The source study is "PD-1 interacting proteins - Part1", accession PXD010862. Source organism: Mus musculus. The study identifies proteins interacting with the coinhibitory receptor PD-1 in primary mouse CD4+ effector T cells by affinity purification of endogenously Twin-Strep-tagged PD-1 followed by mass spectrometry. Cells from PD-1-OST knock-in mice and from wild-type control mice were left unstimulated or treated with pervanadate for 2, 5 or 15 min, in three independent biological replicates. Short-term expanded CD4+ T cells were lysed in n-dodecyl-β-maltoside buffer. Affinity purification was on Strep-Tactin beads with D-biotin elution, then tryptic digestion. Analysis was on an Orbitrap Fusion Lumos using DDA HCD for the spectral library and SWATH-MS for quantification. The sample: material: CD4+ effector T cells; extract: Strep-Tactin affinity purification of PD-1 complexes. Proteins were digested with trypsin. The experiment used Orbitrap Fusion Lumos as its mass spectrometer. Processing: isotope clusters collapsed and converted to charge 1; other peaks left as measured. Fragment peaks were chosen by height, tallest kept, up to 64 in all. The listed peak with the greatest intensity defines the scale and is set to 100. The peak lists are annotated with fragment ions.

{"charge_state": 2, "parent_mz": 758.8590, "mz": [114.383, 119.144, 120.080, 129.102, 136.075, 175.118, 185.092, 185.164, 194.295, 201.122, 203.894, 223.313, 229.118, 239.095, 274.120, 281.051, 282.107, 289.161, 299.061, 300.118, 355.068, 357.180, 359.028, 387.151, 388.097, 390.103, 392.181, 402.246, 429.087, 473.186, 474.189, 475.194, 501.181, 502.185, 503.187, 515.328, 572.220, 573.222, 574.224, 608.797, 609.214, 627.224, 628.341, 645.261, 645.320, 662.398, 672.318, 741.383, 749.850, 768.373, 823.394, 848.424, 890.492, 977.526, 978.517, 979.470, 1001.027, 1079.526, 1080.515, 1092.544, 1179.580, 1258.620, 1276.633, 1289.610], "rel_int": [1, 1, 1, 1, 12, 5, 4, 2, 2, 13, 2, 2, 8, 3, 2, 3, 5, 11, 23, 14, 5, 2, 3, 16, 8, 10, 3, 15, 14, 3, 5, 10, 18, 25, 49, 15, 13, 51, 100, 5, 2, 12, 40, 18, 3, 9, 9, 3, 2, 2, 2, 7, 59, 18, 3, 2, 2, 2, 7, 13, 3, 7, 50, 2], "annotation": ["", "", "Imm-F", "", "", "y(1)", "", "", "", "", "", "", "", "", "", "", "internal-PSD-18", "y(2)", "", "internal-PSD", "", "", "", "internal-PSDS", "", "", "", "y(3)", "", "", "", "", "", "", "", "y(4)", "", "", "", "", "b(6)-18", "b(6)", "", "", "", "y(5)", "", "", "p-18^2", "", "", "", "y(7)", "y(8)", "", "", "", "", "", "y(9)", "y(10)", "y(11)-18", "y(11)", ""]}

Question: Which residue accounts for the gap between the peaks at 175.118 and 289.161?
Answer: The gap comes to 114.043. The residue that fits is asparagine (N), residue mass 114.043.

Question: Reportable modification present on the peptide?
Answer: Yes, cyclisation to pyroglutamate on the N-terminus.

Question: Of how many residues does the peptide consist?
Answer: Its length is 13 residues.

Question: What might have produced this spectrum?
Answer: (pyro)-QEPSDSPMFIINR
Estimated probability: 0.99

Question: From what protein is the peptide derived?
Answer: Desmoglein-1-alpha (Dsg1a, Q61495), residues 201 to 213 (not unique: other genes encoding it, 2).

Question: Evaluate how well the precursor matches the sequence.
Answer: Since the calculated m/z is 758.8587, the error works out to +0.4 ppm.

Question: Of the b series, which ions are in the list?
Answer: b6.

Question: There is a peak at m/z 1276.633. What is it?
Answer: m/z 1276.633 is labelled y(11), which refers to the last 11 residues (PSDSPMFIINR), charge 1+.